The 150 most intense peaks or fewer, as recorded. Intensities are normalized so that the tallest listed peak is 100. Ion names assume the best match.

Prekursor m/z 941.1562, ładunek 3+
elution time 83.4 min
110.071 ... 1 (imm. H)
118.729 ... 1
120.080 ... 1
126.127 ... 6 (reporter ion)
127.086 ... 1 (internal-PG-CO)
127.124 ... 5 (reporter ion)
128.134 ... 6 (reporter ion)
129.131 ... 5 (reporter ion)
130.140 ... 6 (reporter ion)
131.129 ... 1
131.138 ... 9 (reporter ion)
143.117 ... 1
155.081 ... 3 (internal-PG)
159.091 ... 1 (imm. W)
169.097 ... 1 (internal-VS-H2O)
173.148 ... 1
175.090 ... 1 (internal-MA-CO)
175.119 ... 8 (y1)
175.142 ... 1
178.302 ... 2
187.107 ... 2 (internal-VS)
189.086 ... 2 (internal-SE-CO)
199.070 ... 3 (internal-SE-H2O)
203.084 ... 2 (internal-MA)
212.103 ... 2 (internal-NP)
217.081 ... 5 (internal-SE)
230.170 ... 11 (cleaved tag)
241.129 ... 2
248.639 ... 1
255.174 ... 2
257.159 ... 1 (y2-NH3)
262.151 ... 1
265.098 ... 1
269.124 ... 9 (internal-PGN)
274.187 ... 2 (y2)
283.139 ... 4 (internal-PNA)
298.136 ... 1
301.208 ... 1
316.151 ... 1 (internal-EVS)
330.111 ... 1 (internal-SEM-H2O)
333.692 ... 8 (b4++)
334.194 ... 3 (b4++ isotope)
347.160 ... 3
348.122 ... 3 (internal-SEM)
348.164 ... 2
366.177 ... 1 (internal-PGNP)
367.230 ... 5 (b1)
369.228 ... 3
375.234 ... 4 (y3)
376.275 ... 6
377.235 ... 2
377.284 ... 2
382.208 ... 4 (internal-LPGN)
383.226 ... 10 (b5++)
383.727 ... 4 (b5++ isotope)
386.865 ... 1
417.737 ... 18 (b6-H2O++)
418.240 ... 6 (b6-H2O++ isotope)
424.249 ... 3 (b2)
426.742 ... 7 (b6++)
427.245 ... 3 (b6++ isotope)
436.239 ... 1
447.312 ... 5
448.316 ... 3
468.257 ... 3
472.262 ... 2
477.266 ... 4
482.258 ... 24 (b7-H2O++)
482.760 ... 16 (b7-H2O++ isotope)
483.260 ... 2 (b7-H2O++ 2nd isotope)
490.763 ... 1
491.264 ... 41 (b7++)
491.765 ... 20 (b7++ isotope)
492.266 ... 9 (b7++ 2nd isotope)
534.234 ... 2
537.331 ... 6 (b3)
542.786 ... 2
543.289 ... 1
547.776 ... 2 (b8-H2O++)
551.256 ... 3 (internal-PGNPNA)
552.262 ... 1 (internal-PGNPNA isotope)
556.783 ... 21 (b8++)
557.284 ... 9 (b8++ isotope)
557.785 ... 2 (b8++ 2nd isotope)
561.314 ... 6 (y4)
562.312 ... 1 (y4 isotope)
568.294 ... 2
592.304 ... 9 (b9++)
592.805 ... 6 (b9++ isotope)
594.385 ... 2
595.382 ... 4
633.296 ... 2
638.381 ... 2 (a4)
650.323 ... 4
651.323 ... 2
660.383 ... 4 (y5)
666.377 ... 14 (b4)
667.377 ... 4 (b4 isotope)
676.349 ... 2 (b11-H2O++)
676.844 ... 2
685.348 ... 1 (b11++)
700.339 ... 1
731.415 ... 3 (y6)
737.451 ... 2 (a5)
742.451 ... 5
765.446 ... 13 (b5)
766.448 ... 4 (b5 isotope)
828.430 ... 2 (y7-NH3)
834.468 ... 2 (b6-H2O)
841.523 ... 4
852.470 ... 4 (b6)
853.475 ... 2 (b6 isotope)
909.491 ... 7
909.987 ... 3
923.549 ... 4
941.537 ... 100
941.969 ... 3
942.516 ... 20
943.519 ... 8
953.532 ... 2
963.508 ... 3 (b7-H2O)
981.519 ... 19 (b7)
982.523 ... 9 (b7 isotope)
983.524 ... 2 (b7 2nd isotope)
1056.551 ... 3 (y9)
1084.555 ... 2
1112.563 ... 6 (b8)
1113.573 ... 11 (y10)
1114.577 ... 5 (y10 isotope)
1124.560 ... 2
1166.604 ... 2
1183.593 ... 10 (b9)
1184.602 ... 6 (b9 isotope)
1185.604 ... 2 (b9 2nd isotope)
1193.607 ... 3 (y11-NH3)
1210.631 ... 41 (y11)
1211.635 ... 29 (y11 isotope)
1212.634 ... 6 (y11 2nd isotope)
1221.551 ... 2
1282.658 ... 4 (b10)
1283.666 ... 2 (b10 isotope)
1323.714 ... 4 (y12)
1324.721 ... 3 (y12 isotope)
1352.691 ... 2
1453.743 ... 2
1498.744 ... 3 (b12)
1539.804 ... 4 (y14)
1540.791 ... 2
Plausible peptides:
1. (tmt)-HGLEVSEMAVSELPGNPNAVWTVR - firm, 99%
Mods: a TMT 6/10/11-plex tag on the N-terminus
Molecular formula: C121[13C]4H198N33[15N]O38S
Theoretical neutral mass: 2820.4432 Da
Mass error: +1.3 ppm
Cleavages seen: 21 of 23
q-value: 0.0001
Neutral mass: 2820.447 Da
Order not shown by the fragments: N16-N18

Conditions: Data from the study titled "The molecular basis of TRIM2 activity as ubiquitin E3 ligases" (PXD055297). The study covers Homo sapiens and Mus musculus. Sample details: method: TMT isobaric labelling, high pH reversed-phase fractionation, nanoLC-MS/MS DDA; fraction: fraction 11. For digestion, trypsin was used. Fragmented using HCD.